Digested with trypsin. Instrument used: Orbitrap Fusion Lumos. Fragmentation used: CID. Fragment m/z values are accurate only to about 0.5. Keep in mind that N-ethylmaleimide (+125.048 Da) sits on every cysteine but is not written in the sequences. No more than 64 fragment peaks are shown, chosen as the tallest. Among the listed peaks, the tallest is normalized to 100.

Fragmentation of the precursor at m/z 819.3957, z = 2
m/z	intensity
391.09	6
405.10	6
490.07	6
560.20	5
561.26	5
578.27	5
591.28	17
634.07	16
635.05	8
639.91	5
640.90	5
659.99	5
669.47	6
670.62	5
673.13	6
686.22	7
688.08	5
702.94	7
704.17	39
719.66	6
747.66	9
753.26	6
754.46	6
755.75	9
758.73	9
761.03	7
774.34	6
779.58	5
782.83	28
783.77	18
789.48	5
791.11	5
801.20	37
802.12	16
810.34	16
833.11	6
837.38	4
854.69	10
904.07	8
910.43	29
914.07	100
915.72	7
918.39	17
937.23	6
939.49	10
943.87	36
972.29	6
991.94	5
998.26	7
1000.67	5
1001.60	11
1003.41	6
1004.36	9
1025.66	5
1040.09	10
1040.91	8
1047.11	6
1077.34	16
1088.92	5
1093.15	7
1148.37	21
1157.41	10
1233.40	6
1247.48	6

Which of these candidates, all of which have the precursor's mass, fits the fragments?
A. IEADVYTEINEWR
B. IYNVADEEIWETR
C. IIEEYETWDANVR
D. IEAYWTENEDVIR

B, sequence IYNVADEEIWETR. b and y ion matches: 2 for A, 12 for B, 0 for C and 0 for D.

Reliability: confident, 98%
Identified fragments: 391.09 is b3 | 405.10 is y3 | 490.07 is b4 | 591.28 is y4 | 686.22 is y5-18 | 704.17 is y5 | 810.34 is precursor-18^2 | 1077.34 is y8 | 1148.37 is y9 | 1233.40 is b10 | 1247.48 is y10